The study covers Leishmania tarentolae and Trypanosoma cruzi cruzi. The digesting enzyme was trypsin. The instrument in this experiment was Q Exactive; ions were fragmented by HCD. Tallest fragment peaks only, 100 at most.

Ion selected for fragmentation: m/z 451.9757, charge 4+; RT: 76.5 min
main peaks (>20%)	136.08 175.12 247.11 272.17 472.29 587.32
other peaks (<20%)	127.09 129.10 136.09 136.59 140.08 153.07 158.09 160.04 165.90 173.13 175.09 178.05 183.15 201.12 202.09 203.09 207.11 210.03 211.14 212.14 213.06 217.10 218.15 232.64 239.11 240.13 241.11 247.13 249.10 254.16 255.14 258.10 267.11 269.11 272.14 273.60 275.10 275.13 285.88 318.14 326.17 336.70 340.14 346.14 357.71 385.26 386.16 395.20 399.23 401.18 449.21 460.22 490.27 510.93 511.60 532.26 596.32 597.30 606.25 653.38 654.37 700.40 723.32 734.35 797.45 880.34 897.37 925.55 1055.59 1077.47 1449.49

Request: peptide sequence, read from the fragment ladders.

Given a precursor m/z of 451.9757 and a charge of 4+, the neutral mass equals 1803.874 Da.

Take water plus a proton (19.018) as the start and read the y series from the C-terminus:
y1 175.12: +156.10 = R
y2 272.17: +97.05 = P
y3 385.26: +113.09 = L/I
y4 472.29: +87.03 = S
y5 587.32: +115.03 = D
y6 700.40: +113.08 = L/I
y7 797.45: +97.05 = P
y8 925.55: +128.10 = K
Delta mass, final y ion to intact peptide (MH+): 879.33 = a gap of unknown composition

The b ladder begins at 1.007 (a proton) and is read from the N-terminus:
b2 275.10: +274.09 = perhaps C(+57.02) + N (order unknown)
b3 346.14: +71.04 = A
b ion 880.34: +534.20 = a gap of unknown composition

That gives <gap 274.09>A<gap 534.20>KPLDSLPR; these steps do not settle the rest. Any L could be I.

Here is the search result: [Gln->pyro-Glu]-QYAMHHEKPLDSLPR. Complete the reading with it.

[Gln->pyro-Glu]-QY weighs 274.095, for the gap of 274.09.
MHHE weighs 534.201, for the gap of 534.20.
Peptide mass: 1803.873 Da (calculated).

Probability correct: 99%
Fragment ions: 272.17: y2 | 247.11: a2 | 136.08: imm. Y | 472.29: y4 | 175.12: y1 | 587.32: y5 | 255.14: y2-NH3 | 183.15: int(PL-CO) | 797.45: y7 | 267.11: int(HE) | 269.11: int(MH) | 326.17: int(PLD) | 385.26: y3 | 700.40: y6 | 340.14: int(AMH) | 173.13: int(SL-CO) | 346.14: b3 | 880.34: b7 | 211.14: int(PL) | 275.13: int(HH) | 158.09: y1-NH3 | 275.10: b2 | 175.09: int(AM-CO) | 254.16: y2-H2O | 247.13: int(HH-CO) | 925.55: y8 | 395.20: int(HEK) | 596.32: y10++ | 399.23: y7++ | 249.10: int(HE-H2O) | 201.12: int(SL) | 203.09: int(AM) | 136.59: y2++ | 241.11: int(MH-CO) | 510.93: y13+++ | 318.14: a3 | 532.26: int(HHEK) | 239.11: int(HE-CO)